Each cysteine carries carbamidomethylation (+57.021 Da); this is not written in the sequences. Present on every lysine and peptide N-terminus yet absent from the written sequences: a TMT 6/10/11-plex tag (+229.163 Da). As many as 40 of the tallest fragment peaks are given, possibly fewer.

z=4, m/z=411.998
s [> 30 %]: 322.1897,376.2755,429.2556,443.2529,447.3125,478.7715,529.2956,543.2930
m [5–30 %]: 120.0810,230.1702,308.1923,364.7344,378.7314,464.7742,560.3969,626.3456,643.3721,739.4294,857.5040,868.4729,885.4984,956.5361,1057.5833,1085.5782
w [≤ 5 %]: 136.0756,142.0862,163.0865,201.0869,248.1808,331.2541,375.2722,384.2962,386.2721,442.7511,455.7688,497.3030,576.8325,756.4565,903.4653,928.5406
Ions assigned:
y1+	376.2755
y2+	447.3125
y3+	560.3969
b1+	386.2721
b3+	643.3721
b3++	322.1897
b4+	756.4565
b4++	378.7314
b5+	885.4984
b5++	443.2529
b6+	956.5361
b6++	478.7715
b7+	1085.5782
b7++	543.2930
b2-NH3+	497.3030
b3-NH3+	626.3456
b4-NH3+	739.4294
b5-NH3+	868.4729
a5+	857.5040
a6+	928.5406
a7+	1057.5833
internal EA	201.0869
intact tag	230.1702
Proposed sequence: RQELEAELAK (confidence 0.99)
Mods: only the fixed ones; Formula: C66[13C]8H127N17[15N]2O22; Cleavages seen: 8 of 9; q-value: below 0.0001; Organism: Homo sapiens; Stretches of unproven order: Q2-E3

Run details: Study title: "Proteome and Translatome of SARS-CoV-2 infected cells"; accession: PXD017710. The sample under study is from Homo sapiens. The enzyme used for digestion was trypsin. For these measurements the instrument was Q Exactive HF and fragmentation was done by HCD.